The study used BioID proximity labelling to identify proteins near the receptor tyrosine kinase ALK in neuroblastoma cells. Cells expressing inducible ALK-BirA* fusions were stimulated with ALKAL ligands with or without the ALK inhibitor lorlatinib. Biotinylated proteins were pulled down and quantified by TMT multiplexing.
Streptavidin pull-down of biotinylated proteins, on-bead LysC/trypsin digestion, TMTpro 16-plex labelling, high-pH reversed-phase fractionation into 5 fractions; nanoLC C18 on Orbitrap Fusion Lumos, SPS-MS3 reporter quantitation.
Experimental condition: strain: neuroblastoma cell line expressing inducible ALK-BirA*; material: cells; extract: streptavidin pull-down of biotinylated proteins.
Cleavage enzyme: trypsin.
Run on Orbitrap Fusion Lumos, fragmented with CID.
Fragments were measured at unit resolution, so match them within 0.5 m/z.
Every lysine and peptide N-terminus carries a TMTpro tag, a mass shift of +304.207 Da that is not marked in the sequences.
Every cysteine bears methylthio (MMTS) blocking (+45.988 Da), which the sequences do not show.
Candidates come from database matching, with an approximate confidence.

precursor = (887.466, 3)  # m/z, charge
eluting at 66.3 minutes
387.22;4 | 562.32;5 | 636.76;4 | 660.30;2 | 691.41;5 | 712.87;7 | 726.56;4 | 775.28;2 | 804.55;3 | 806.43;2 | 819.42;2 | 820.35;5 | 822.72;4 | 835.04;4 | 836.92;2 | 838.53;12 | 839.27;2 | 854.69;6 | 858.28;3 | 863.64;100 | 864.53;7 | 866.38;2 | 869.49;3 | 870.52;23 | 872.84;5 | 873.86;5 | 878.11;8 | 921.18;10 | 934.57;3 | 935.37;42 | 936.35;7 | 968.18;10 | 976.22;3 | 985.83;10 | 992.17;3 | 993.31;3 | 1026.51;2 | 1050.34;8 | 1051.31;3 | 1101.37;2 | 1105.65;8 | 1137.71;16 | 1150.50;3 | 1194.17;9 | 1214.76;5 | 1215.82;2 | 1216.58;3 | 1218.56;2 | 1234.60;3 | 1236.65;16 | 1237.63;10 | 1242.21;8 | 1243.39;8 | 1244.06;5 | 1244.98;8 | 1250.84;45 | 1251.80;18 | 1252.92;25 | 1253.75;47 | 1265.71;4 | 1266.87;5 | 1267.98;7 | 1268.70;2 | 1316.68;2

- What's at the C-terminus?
  Arginine [R].

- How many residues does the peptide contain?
  Number of residues: 22.

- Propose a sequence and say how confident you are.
  GAEEEDGIYRPSPAGTPLELVR
Chance of being right: 0.99
Other possibilities: none found

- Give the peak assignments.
  863.64 y16^2 | 935.37 b6 | 1137.71 b19^2 | 1236.65 y12 | 921.18 y17^2 | 985.83 y18^2 | 968.18 b16^2 | 1237.63 y12 13C | 1194.17 b20^2 | 1243.39 b21^2 | 936.35 b6 13C | 562.32 b3 | 691.41 b4 | 820.35 b5 | 726.56 y6 | 835.04 y15^2 | 387.22 y3 | 1268.70 b9

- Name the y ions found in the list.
  y3, y6, y12, y15, y16, y17 and y18.

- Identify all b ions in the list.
  b3, b4, b5, b6, b9, b16, b19, b20 and b21.

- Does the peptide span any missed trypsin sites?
  No site was missed.

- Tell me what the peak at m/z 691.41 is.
  At m/z 691.41 the ion is b4, which denotes the first 4 residues (GAEE), charge 1+.